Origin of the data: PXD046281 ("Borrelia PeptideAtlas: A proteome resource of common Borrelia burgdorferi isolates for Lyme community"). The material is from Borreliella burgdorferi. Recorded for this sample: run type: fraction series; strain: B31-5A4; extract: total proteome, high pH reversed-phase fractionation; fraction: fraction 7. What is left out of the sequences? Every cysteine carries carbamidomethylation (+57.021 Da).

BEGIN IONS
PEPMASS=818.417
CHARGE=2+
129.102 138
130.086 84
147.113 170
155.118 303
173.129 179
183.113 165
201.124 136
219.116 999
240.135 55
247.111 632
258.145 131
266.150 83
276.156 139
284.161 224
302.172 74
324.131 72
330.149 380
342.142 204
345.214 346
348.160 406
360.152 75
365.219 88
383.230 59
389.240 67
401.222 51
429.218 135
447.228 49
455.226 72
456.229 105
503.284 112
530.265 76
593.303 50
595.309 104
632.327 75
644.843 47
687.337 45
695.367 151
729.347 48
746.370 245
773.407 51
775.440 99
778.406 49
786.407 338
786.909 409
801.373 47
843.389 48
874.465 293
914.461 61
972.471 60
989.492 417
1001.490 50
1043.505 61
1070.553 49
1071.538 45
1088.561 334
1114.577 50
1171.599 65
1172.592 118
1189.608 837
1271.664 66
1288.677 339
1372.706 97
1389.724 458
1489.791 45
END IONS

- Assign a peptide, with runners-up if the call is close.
  M(ox)VTVTVDKNENLEK (prob. 0.99)

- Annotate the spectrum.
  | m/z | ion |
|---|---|
| 147.11 | y1 |
| 276.16 | y2 |
| 389.24 | y3 |
| 503.28 | y4 |
| 632.33 | y5 |
| 746.37 | y6 |
| 874.47 | y7 |
| 989.49 | y8 |
| 1088.56 | y9 |
| 1189.61 | y10 |
| 595.31 | y10^2 |
| 1288.68 | y11 |
| 644.84 | y11^2 |
| 1389.72 | y12 |
| 695.37 | y12^2 |
| 247.11 | b2 |
| 348.16 | b3 |
| 447.23 | b4 |
| 129.10 | y1-H2O |
| 130.09 | y1-NH3 |
| 258.15 | y2-H2O |
| 729.35 | y6-NH3 |
| 972.47 | y8-NH3 |
| 1070.55 | y9-H2O |
| 1071.54 | y9-NH3 |
| 1171.60 | y10-H2O |
| 1172.59 | y10-NH3 |
| 1372.71 | y12-NH3 |
| 183.11 | b2-CH4SO |
| 284.16 | b3-CH4SO |
| 330.15 | b3-H2O |
| 383.23 | b4-CH4SO |
| 429.22 | b4-H2O |
| 530.27 | b5-H2O |
| 219.12 | a2 |
| 173.13 | internal VT-CO |
| 201.12 | internal VT |
| 302.17 | internal TVT |

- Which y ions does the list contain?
  y1, y2, y3, y4, y5, y6, y7, y8, y9, y10, y11 and y12.

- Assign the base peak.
  The ion a2 gives the peak at m/z 219.116; it corresponds to the first 2 residues (MV), charge 1+, minus CO.

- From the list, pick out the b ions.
  b2, b3 and b4.

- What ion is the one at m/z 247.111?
  At m/z 247.111 the ion is b2, which denotes the first 2 residues (MV), charge 1+.